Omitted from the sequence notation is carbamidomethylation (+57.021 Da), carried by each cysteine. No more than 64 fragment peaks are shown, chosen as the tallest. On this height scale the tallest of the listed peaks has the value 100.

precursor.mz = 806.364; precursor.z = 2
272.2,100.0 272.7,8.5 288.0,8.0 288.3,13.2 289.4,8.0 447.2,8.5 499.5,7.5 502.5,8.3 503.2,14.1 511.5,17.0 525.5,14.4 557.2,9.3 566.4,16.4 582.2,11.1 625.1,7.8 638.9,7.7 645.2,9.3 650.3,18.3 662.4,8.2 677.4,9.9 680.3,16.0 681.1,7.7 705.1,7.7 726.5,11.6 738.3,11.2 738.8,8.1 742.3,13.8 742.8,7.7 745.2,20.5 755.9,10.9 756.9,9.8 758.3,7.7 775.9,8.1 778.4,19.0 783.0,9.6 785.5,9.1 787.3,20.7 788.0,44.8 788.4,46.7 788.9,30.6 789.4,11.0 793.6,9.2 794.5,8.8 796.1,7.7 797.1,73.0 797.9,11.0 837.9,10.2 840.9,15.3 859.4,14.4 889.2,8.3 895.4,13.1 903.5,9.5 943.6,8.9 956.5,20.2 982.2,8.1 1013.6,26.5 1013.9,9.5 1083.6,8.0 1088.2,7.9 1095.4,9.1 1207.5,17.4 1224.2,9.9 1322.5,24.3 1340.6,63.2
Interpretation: QGGGGGGGAGPGGGMGIDPR, 90%
Chemical formula: C63H102N24O24S
Backbone bonds with an ion: 6 of 19
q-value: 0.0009
Protein: J domain-containing protein (AB1Y20_010613, A0AB34IRW8)
Protein positions: 119-138
Protein's organism: Prymnesium parvum
Order not fixed by the main ion series: G2-A9, G12-M15, G16-D18, P19-R20
Identified fragments:
272.2,100.0 [y2] 272.7,8.5 [unknown] 288.0,8.0 [unknown] 288.3,13.2 [unknown] 289.4,8.0 [unknown] 447.2,8.5 [unknown] 499.5,7.5 [unknown] 502.5,8.3 [unknown] 503.2,14.1 [unknown] 511.5,17.0 [unknown] 525.5,14.4 [unknown] 557.2,9.3 [y5] 566.4,16.4 [unknown] 582.2,11.1 [b9-NH3] 625.1,7.8 [unknown] 638.9,7.7 [unknown] 645.2,9.3 [unknown] 650.3,18.3 [unknown] 662.4,8.2 [unknown] 677.4,9.9 [unknown] 680.3,16.0 [unknown] 681.1,7.7 [unknown] 705.1,7.7 [unknown] 726.5,11.6 [unknown] 738.3,11.2 [unknown] 738.8,8.1 [unknown] 742.3,13.8 [y19^2] 742.8,7.7 [unknown] 745.2,20.5 [unknown] 755.9,10.9 [unknown] 756.9,9.8 [unknown] 758.3,7.7 [unknown] 775.9,8.1 [unknown] 778.4,19.0 [unknown] 783.0,9.6 [unknown] 785.5,9.1 [unknown] 787.3,20.7 [unknown] 788.0,44.8 [unknown] 788.4,46.7 [unknown] 788.9,30.6 [unknown] 789.4,11.0 [unknown] 793.6,9.2 [unknown] 794.5,8.8 [unknown] 796.1,7.7 [unknown] 797.1,73.0 [prec-H2O^2] 797.9,11.0 [unknown] 837.9,10.2 [unknown] 840.9,15.3 [unknown] 859.4,14.4 [y9] 889.2,8.3 [unknown] 895.4,13.1 [unknown] 903.5,9.5 [unknown] 943.6,8.9 [unknown] 956.5,20.2 [y10] 982.2,8.1 [unknown] 1013.6,26.5 [y11] 1013.9,9.5 [unknown] 1083.6,8.0 [unknown] 1088.2,7.9 [unknown] 1095.4,9.1 [b16-NH3] 1207.5,17.4 [b17-H2O] 1224.2,9.9 [unknown] 1322.5,24.3 [b18-H2O] 1340.6,63.2 [b18]

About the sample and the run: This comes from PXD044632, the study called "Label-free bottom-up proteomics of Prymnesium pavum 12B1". The biological source of the sample is Prymnesium parvum. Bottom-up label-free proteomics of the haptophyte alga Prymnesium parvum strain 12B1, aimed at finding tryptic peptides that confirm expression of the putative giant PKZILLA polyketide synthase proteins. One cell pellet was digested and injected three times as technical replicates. Experimental condition: strain: 12B1; material: lyophilized cell pellet; extract: tryptic peptides (urea/SDS lysate). The digestion used trypsin. Fragmentation by CID; spectra measured on Orbitrap Fusion. The fragment scans are low resolution (about ±0.5 m/z).